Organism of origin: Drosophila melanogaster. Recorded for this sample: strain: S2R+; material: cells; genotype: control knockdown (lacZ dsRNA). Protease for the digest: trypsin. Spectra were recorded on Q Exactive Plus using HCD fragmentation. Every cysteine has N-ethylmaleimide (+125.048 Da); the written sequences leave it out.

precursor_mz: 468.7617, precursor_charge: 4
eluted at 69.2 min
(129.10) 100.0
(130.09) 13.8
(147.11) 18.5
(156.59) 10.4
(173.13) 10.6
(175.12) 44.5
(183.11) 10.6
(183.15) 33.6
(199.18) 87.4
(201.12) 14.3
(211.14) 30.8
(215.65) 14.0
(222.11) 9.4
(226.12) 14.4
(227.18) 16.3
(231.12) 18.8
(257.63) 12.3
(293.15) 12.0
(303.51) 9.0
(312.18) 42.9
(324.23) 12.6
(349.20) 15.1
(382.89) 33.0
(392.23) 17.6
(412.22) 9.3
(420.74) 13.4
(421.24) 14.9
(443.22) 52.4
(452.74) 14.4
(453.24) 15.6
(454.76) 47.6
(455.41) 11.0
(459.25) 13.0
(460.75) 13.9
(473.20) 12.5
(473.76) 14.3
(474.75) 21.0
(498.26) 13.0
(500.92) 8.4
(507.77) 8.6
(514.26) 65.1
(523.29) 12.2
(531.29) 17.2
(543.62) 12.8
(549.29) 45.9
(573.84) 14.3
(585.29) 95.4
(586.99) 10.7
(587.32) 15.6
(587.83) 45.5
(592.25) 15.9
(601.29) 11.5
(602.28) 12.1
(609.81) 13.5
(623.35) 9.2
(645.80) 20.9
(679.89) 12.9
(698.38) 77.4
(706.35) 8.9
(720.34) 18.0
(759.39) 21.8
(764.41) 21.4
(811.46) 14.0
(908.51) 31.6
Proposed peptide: LIKNDDKHPLIAAMHR
Confidence: 99%
Modifications: none | Molecular formula: C82H138N26O22S | Matched intensity: 63% | Bond coverage: 12 of 15 | Protein: E3 SUMO-protein ligase RanBP2 (Nup358, A0A0B4K7J2) | Residues: 779-794 | Precursor neutral mass: 1871.018 Da
What each peak is:
(129.10) 100.0 <unassigned>
(130.09) 13.8 <unassigned>
(147.11) 18.5 <unassigned>
(156.59) 10.4 <y2++>
(173.13) 10.6 <unassigned>
(175.12) 44.5 <y1>
(183.11) 10.6 <unassigned>
(183.15) 33.6 <PL-CO internal>
(199.18) 87.4 <a2>
(201.12) 14.3 <unassigned>
(211.14) 30.8 <PL internal>
(215.65) 14.0 <unassigned>
(222.11) 9.4 <y3++>
(226.12) 14.4 <unassigned>
(227.18) 16.3 <b2>
(231.12) 18.8 <unassigned>
(257.63) 12.3 <y4++>
(293.15) 12.0 <y5++>
(303.51) 9.0 <y8+++>
(312.18) 42.9 <y2>
(324.23) 12.6 <PLI internal>
(349.20) 15.1 <y9+++>
(382.89) 33.0 <unassigned>
(392.23) 17.6 <b10+++>
(412.22) 9.3 <y14++++>
(420.74) 13.4 <unassigned>
(421.24) 14.9 <unassigned>
(443.22) 52.4 <y3>
(452.74) 14.4 <unassigned>
(453.24) 15.6 <unassigned>
(454.76) 47.6 <y8++>
(455.41) 11.0 <unassigned>
(459.25) 13.0 <unassigned>
(460.75) 13.9 <unassigned>
(473.20) 12.5 <KNDD internal>
(473.76) 14.3 <b8-H2O++>
(474.75) 21.0 <unassigned>
(498.26) 13.0 <unassigned>
(500.92) 8.4 <unassigned>
(507.77) 8.6 <unassigned>
(514.26) 65.1 <y4>
(523.29) 12.2 <y9++>
(531.29) 17.2 <b9++>
(543.62) 12.8 <unassigned>
(549.29) 45.9 <y14+++>
(573.84) 14.3 <unassigned>
(585.29) 95.4 <y5>
(586.99) 10.7 <y15+++>
(587.32) 15.6 <y15+++ M+1>
(587.83) 45.5 <b10++>
(592.25) 15.9 <unassigned>
(601.29) 11.5 <unassigned>
(602.28) 12.1 <unassigned>
(609.81) 13.5 <unassigned>
(623.35) 9.2 <unassigned>
(645.80) 20.9 <unassigned>
(679.89) 12.9 <b12++>
(698.38) 77.4 <y6>
(706.35) 8.9 <unassigned>
(720.34) 18.0 <unassigned>
(759.39) 21.8 <y13++>
(764.41) 21.4 <unassigned>
(811.46) 14.0 <y7>
(908.51) 31.6 <y8>